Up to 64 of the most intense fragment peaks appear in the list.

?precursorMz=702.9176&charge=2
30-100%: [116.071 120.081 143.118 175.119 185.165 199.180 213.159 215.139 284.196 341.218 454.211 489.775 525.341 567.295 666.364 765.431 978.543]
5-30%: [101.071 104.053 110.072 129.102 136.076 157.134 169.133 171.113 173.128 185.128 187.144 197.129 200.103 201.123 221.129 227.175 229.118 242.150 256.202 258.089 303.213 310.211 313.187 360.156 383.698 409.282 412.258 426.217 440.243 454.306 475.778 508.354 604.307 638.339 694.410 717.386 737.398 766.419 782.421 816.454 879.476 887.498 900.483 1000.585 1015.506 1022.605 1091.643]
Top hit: VLQLAPC[Carbamidomethyl]PVLVVP, very strong, 99%
Share of listed intensity explained: 41%
Bonds covered: 9 of 12
Order not shown by the fragments: V1-L2, P6-C7, L10-V11
Ions assigned:
Q immonium	101.071
y1	116.071
a2	185.165
y2-H2O	197.129
b2	213.159
y2	215.139
internal PVL	310.211
internal QLA	313.187
b3	341.218
y4-H2O	409.282
internal PC[Carbamidomethyl]PV	454.211
b4	454.306
b5	525.341
internal PC[Carbamidomethyl]PVL	567.295
internal PC[Carbamidomethyl]PVLV	666.364
p-NH3^2+	694.410
b7	782.421
b8	879.476
b9	978.543

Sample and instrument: Sample conditions: organism: Synechococcus; treatment: cyanophage infection. Digestion of the proteins employed trypsin. The instrument in this experiment was Q Exactive; ions were fragmented by HCD.